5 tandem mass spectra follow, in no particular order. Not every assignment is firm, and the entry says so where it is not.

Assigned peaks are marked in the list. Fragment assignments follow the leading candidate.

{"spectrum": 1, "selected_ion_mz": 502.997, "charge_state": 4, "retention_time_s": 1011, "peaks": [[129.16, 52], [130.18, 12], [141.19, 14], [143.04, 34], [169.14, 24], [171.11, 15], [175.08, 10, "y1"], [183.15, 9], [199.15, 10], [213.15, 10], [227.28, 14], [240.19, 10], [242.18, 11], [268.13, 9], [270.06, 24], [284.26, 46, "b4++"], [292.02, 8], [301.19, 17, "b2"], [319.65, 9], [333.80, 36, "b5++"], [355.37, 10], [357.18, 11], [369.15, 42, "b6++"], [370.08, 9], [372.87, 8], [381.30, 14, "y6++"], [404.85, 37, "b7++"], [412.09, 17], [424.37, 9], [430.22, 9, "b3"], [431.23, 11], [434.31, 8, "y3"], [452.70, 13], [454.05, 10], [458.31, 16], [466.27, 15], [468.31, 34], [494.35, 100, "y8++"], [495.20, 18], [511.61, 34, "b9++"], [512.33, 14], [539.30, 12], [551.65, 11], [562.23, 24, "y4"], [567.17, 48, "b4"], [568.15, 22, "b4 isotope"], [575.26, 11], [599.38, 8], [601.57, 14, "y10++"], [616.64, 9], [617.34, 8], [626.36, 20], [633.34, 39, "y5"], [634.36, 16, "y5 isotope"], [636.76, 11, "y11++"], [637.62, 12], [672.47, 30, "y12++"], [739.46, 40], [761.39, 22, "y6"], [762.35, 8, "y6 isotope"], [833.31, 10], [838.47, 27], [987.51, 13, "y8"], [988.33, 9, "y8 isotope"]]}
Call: HYQ(+0.98)HVAAVDPEKAQQMR
Probability: 98%
Backbone bonds with an ion: 12 of 16 | Species: Homo sapiens | Measured neutral mass: 2007.959 Da

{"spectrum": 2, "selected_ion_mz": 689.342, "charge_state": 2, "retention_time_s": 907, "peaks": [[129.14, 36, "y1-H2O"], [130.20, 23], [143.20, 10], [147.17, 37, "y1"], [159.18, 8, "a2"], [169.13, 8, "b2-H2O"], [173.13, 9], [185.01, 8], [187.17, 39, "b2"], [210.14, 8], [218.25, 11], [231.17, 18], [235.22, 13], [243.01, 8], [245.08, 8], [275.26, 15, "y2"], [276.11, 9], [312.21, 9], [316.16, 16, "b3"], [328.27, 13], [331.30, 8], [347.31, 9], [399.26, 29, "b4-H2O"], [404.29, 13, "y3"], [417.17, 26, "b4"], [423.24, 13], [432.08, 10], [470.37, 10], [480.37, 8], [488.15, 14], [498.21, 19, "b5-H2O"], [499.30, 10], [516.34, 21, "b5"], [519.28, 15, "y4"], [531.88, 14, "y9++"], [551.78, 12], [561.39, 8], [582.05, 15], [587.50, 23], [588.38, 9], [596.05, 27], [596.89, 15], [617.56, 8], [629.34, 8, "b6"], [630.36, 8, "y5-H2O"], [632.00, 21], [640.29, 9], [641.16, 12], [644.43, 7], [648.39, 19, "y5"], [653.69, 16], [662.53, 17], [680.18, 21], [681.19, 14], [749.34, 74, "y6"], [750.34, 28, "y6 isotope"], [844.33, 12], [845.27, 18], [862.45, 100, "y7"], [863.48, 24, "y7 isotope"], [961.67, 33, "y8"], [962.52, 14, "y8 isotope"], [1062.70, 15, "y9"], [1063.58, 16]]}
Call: ADQ(+0.98)TVLTEDEKK
Probability: 99%
Backbone bonds with an ion: 10 of 11 | Species: Homo sapiens | Measured neutral mass: 1376.669 Da

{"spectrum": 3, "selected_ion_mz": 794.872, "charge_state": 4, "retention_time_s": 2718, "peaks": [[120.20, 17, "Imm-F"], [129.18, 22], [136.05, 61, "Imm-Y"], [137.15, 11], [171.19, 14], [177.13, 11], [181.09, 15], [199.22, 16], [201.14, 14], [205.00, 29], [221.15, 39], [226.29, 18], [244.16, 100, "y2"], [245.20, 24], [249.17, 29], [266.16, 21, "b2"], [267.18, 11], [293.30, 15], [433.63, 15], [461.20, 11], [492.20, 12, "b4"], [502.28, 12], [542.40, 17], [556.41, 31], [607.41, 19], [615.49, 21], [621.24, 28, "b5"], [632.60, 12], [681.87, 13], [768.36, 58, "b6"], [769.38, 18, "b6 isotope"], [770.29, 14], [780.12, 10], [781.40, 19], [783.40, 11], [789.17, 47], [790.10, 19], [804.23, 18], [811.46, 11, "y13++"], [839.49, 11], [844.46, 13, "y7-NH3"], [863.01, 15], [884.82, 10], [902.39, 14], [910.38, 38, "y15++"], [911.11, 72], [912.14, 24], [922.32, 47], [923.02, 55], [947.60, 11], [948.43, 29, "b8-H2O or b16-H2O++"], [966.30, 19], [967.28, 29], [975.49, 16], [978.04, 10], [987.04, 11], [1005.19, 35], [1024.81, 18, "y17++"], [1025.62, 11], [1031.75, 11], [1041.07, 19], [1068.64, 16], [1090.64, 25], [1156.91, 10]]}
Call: HQPQ(+0.98)EFPTYVEPTNDEIC(+57.02)EAFRKDPK
Probability: 70%
Other candidates: HQ(+0.98)PQEFPTYVEPTNDEIC(+57.02)EAFRKDPK (15%)
Measured neutral mass: 3175.459 Da

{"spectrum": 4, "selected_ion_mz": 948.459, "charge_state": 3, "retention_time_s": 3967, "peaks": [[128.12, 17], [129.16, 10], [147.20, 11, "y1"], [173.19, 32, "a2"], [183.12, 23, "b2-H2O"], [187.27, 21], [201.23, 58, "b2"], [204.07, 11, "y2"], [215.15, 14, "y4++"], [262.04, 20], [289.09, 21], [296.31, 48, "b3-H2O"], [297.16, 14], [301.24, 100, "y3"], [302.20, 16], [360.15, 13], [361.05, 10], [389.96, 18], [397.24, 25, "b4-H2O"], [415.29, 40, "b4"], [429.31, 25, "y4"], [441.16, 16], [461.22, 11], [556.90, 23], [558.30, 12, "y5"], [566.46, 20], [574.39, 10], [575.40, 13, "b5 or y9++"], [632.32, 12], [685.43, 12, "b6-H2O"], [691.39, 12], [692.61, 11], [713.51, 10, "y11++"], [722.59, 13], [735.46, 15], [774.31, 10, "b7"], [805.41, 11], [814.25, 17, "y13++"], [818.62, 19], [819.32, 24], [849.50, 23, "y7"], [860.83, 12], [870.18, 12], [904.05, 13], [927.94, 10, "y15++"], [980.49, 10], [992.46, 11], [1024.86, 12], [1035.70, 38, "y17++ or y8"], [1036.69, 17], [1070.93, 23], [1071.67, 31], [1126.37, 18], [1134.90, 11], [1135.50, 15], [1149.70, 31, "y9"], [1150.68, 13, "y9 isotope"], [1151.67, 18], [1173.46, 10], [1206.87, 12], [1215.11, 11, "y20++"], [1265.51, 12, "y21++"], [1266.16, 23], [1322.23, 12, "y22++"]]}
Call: VTITC(+57.02)QASQDISNYLNWYQQ(+0.98)KPGK
Probability: 65%
Other candidates: VTITC(+57.02)QASQDISNYLNWYQ(+0.98)QKPGK (20%); VTITC(+57.02)QASQDISNYLN(+0.98)WYQQKPGK (5%)
Species: Homo sapiens | Measured neutral mass: 2842.355 Da

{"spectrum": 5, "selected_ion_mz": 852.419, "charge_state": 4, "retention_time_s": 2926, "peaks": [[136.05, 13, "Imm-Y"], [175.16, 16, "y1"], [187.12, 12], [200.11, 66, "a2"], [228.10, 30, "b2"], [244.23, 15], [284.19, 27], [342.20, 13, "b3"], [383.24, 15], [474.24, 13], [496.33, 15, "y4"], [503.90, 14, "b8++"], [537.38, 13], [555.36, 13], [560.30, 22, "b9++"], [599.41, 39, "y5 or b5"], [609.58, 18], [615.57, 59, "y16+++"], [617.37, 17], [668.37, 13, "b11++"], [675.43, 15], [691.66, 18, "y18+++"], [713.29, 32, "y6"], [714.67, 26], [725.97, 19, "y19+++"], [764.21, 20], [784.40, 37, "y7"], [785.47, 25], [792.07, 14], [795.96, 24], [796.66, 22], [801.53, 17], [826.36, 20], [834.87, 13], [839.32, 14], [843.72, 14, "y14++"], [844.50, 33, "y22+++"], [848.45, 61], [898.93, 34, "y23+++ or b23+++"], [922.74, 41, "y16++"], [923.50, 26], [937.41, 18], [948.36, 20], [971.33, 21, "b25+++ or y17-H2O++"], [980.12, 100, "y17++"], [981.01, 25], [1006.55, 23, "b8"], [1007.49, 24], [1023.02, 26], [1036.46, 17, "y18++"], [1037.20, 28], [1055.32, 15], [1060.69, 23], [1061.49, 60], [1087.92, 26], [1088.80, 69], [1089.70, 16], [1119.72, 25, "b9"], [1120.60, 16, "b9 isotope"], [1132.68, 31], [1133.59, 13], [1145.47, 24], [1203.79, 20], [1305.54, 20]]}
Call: NLNEKDYELLCLDGTRKPVEEYANCHLAR
Probability: 99%
Backbone bonds with an ion: 14 of 28 | Species: Homo sapiens | Measured neutral mass: 3405.647 Da

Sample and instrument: Organism(s): Homo sapiens. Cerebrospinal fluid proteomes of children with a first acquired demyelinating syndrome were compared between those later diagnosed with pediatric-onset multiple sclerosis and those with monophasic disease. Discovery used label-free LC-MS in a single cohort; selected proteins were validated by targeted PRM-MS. Enzyme used for proteolysis: trypsin. Note that the instrument was Orbitrap Fusion. Fragment m/z values are accurate only to about 0.5.